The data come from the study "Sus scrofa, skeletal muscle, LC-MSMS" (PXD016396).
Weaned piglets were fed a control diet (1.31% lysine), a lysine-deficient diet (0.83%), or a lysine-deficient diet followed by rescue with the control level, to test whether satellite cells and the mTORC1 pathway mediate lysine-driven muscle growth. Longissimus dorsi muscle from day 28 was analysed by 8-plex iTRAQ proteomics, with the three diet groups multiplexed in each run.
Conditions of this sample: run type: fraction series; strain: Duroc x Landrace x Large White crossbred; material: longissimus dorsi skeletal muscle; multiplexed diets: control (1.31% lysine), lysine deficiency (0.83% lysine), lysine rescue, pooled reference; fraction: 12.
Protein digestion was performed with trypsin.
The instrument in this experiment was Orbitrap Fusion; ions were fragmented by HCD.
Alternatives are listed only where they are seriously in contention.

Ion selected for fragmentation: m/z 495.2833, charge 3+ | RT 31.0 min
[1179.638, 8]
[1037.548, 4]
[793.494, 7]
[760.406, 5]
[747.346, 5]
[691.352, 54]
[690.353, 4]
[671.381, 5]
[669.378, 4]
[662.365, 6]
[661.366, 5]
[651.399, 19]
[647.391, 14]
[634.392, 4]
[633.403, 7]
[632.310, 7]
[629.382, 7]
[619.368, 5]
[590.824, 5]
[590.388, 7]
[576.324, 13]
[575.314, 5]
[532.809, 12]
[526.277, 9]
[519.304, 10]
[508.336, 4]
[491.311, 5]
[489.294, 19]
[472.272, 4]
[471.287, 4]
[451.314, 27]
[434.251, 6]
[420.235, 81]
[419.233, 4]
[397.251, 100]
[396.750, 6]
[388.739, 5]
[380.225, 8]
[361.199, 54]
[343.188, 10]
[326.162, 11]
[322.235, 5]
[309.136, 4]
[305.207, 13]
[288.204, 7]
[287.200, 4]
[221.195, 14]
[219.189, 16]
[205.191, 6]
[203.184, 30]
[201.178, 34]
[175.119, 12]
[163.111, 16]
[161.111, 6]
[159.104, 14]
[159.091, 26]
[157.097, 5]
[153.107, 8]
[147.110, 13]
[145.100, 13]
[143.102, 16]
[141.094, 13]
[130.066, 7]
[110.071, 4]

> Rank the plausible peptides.
[+304.2054]-DVGDWRK[+304.2054] (0.90)

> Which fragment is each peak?
internal VG at 157.097, immonium W at 159.091, y_3-17^2 at 388.739, y_3^2 at 397.251, b_1 at 420.235, y_1 at 451.314, a_2 at 491.311, b_2 at 519.304, y_6^2 at 532.809, b_3 at 576.324, y_2-17 at 590.388, b_4 at 691.352, y_3 at 793.494

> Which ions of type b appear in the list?
b1, b2, b3 and b4.

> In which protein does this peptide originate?
Troponin I, cardiac muscle (TNNI2, Q4JH15), residues 157 to 163 (not unique: other genes encoding it, 5).